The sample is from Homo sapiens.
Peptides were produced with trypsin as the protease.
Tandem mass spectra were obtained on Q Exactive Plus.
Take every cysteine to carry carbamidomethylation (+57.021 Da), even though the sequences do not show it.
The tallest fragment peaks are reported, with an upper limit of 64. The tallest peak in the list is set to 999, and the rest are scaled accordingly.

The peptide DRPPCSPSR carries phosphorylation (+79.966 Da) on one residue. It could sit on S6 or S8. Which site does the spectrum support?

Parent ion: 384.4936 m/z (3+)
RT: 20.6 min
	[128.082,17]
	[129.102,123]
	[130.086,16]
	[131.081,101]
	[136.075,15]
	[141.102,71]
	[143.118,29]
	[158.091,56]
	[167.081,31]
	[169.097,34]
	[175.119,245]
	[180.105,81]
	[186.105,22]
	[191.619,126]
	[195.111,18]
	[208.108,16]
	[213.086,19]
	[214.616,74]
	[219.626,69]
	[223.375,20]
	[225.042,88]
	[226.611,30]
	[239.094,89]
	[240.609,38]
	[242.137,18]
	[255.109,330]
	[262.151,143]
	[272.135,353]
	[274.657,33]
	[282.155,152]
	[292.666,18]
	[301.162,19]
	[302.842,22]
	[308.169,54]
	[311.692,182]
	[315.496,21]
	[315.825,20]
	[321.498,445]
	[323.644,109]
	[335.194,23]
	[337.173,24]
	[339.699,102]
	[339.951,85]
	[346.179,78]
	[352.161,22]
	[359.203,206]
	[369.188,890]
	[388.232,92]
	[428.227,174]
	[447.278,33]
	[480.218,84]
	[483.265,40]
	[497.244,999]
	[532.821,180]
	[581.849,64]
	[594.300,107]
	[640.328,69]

It is S6, and not S8, that fits y3 2+ at 180.105, y2 at 262.151 and y3 at 359.203. The modification is located at S6, i.e. DRPPCS[Phospho]PSR.

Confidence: secure, 99%
Peak labels:
175.119 y1
262.151 y2
359.203 y3
180.105 y3 2+
272.135 b2
369.188 b3
158.091 y1-NH3
428.227 y4-H3PO4
214.616 y4-H3PO4 2+
255.109 b2-NH3
352.161 b3-NH3